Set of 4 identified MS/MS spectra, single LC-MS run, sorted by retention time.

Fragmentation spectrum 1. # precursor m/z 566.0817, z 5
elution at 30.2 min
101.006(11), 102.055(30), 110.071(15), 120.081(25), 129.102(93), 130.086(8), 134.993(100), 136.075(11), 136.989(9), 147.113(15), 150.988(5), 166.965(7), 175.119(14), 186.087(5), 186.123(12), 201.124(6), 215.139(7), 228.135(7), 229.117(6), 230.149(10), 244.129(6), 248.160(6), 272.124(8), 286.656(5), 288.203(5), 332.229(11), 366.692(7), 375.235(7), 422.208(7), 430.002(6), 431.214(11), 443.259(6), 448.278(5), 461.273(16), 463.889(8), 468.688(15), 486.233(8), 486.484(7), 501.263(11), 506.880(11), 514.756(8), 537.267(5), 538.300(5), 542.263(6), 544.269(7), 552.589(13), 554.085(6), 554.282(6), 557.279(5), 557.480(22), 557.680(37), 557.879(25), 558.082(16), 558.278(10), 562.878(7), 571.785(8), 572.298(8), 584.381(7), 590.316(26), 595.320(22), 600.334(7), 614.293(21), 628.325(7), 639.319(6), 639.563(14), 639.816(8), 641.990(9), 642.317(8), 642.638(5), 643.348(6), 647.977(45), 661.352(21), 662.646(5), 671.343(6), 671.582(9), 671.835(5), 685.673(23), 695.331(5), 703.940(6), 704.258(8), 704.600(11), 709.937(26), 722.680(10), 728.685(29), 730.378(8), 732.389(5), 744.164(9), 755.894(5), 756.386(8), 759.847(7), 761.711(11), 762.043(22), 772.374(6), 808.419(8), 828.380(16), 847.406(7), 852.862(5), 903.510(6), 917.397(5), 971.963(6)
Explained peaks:
* 175.119 = y1 +R
* 375.235 = y3 +IS
* 538.300 = y4 +Y
* 595.320 = y5 +G
* 732.389 = y6 +H
* 366.692 = y6++
* 431.214 = y7++ +E
* 695.331 = y11++
* 463.889 = y11+++
* 759.847 = y12++ +E
* 828.380 = y13++ +H
* 552.589 = y13+++
* 614.293 = y15+++ +GK
* 647.977 = y16+++ +T
* 685.673 = y17+++ +I
* 728.685 = y18+++ +E
* 761.711 = y19+++ +V
* 537.267 = y23^5
* 544.269 = b5
* 643.348 = b6 +V
* 772.374 = b7 +E
* 422.208 = y7-H2O++
* 272.124 = internal-DGV
* 102.055 = immonium E
* 110.071 = immonium H
* 136.075 = immonium Y
* 762.043 = y19+++ M+1
Best hit: [Carbamyl]-TKDGVVEITGKHEERQDEHGYISR
Probability correct: 0.98
Explained intensity: 30%

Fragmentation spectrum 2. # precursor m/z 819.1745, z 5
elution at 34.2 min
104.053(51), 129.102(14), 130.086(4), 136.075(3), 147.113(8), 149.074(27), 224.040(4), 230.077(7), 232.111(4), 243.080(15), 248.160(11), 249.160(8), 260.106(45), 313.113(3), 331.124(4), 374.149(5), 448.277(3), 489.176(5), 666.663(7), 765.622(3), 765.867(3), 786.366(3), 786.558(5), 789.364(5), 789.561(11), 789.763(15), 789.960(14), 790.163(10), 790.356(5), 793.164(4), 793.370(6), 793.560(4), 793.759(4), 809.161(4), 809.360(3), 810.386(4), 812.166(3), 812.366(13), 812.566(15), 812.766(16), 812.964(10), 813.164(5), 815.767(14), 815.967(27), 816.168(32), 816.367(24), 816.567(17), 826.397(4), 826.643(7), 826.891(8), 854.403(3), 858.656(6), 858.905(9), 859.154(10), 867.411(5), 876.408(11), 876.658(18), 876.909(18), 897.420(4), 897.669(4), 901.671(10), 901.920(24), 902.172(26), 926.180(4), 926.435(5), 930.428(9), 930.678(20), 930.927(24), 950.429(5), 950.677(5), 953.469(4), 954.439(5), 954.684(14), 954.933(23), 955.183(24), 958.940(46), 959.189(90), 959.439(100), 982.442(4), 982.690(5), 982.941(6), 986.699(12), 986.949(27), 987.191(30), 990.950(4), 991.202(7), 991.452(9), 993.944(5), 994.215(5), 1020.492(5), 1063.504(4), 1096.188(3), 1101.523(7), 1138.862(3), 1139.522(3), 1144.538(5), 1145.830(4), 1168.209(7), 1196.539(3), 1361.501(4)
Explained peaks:
* 147.113 = y1 +K
* 248.160 = y2 +T
* 448.277 = y4 +TV
* 666.663 = y16+++
* 867.411 = y21+++
* 1020.492 = y25+++
* 1063.504 = y26+++ +E
* 1101.523 = y27+++ +N
* 1144.538 = y28+++ +E
* 1168.209 = y29+++ +A
* 260.106 = b2 +MQ
* 374.149 = b3 +N
* 489.176 = b4 +D
* 129.102 = y1-H2O
* 130.086 = y1-NH3
* 243.080 = b2-NH3
* 232.111 = a2
* 815.767 = precursor-NH3^5
* 104.053 = immonium M
* 136.075 = immonium Y
* 815.967 = precursor-NH3^5 M+1
* 816.168 = precursor-NH3^5 M+2
* 816.367 = precursor-NH3^5 M+3
Best hit: MQNDTAENETTEKEEKSESRQERYEIEETETVTK
Probability correct: 0.90
Explained intensity: 25%

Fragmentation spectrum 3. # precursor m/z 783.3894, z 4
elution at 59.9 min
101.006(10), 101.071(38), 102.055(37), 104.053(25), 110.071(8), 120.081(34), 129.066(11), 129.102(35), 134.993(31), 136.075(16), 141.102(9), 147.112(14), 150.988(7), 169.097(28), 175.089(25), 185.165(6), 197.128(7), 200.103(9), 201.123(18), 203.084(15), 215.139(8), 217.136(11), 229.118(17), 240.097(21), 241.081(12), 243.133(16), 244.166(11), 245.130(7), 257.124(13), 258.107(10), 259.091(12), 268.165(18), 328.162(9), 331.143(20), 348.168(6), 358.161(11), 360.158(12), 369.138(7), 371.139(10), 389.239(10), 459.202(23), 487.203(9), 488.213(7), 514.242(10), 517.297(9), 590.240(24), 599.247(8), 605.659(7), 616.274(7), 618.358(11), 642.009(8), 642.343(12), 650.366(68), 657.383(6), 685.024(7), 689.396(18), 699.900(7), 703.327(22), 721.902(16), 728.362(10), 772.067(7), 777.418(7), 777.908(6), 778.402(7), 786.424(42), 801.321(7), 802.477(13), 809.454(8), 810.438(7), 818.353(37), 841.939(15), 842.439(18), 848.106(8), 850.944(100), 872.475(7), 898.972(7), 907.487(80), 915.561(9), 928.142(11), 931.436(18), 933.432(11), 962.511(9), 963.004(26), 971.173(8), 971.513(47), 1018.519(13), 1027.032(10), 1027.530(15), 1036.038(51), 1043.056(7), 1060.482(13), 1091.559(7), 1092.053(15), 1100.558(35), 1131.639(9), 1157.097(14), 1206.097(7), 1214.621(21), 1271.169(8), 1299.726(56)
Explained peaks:
* 147.112 = y1 +K
* 389.239 = y3 +LE
* 517.297 = y4 +Q
* 657.383 = y11++
* 721.902 = y12++ +E
* 786.424 = y13++ +E
* 850.944 = y14++ +E
* 907.487 = y15++ +L
* 971.513 = y16++ +Q
* 1036.038 = y17++ +E
* 1100.558 = y18++ +E
* 1157.097 = y19++ +L
* 1214.621 = y20++ +D
* 1271.169 = y21++ +L
* 203.084 = b2 +MA
* 331.143 = b3 +Q
* 459.202 = b4 +Q
* 590.240 = b5 +M
* 703.327 = b6 +L
* 818.353 = b7 +D
* 931.436 = b8 +L
* 1060.482 = b9 +E
* 129.102 = y1-H2O
* 777.418 = y13-H2O++
* 777.908 = y13-NH3++
* 841.939 = y14-H2O++
* 842.439 = y14-NH3++
* 898.972 = y15-NH3++
* 962.511 = y16-H2O++
* 963.004 = y16-NH3++
* 1027.032 = y17-H2O++
* 1027.530 = y17-NH3++
* 1091.559 = y18-H2O++
* 1092.053 = y18-NH3++
* 1206.097 = y20-NH3++
* 801.321 = b7-NH3
* 175.089 = a2
* 200.103 = internal-AQ
* 201.123 = internal-LD-CO
* 215.139 = internal-LE-CO
* 217.136 = internal-ML-CO
* 229.118 = internal-LD
* 240.097 = internal-EQ-H2O
* 241.081 = internal-EE-H2O
* 243.133 = internal-LE
* 245.130 = internal-ML
* 257.124 = internal-QQ
* 258.107 = internal-EQ
* 259.091 = internal-EE
* 328.162 = internal-AQQ
* 358.161 = internal-DLE
* 360.158 = internal-MLD
* 487.203 = internal-DLEE
* 101.071 = immonium Q
* 102.055 = immonium E
* 104.053 = immonium M
Best hit: MAQQMLDLEEQLEEEEAARQKLQLEK
Probability correct: 0.99
Explained intensity: 66%

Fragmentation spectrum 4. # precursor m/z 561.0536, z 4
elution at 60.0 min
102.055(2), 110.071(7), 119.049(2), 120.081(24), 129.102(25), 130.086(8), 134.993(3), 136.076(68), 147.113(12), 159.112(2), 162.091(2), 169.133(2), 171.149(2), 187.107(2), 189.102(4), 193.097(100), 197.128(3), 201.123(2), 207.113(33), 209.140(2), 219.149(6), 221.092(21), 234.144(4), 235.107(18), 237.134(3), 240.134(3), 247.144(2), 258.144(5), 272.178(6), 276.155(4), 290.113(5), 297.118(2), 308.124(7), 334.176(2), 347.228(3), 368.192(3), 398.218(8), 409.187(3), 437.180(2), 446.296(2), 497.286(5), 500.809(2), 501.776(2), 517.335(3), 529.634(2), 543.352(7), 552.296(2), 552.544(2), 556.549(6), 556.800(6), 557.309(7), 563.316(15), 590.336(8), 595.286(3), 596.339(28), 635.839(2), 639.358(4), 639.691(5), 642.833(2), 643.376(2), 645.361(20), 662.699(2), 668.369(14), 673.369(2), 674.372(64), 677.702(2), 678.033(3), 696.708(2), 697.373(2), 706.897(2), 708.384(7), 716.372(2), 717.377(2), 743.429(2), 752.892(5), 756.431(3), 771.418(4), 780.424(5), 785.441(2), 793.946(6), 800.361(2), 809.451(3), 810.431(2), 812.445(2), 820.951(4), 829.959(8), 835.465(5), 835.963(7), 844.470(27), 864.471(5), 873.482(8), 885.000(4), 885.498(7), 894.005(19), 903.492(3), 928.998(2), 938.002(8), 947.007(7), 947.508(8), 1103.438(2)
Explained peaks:
* 147.113 = y1 +K
* 276.155 = y2 +E
* 517.335 = y4 +IK
* 500.809 = y8++
* 743.429 = y12++
* 793.946 = y13++ +T
* 529.634 = y13+++
* 844.470 = y14++ +T
* 563.316 = y14+++
* 894.005 = y15++ +V
* 596.339 = y15+++
* 645.361 = y16+++ +F
* 674.372 = y17+++ +S
* 221.092 = b2 +GY
* 308.124 = b3 +S
* 129.102 = y1-H2O
* 130.086 = y1-NH3
* 258.144 = y2-H2O
* 835.465 = y14-H2O++
* 835.963 = y14-NH3++
* 885.000 = y15-H2O++
* 885.498 = y15-NH3++
* 290.113 = b3-H2O
* 437.180 = b4-H2O
* 193.097 = a2
* 556.549 = precursor-H2O++++
* 556.800 = precursor-NH3++++
* 201.123 = internal-VT
* 207.113 = internal-SF-CO
* 219.149 = internal-FV-CO
* 235.107 = internal-SF
* 247.144 = internal-FV
* 334.176 = internal-SFV
* 102.055 = immonium E
* 120.081 = immonium F
* 136.076 = immonium Y
Best hit: GYSFVTTAEREIVRDIKEK
Probability correct: 0.99
Explained intensity: 70%

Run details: The origin of the sample is Homo sapiens. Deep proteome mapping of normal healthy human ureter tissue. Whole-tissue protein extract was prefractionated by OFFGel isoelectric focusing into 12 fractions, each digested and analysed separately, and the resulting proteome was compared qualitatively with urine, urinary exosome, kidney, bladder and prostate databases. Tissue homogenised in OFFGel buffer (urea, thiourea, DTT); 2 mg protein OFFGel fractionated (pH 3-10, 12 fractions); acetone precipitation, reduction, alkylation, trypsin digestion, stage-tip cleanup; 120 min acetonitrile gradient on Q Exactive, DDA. Conditions of this sample: run type: fraction series; material: ureter tissue; clinical group: healthy; extract: whole tissue protein extract, OFFGel isoelectric focusing prefractionation, tryptic digest; method: Q Exactive, 120 min reversed-phase gradient, DDA; fraction: OFFGel fraction 5. Enzymatic digestion was performed using trypsin. The data were collected using HCD fragmentation.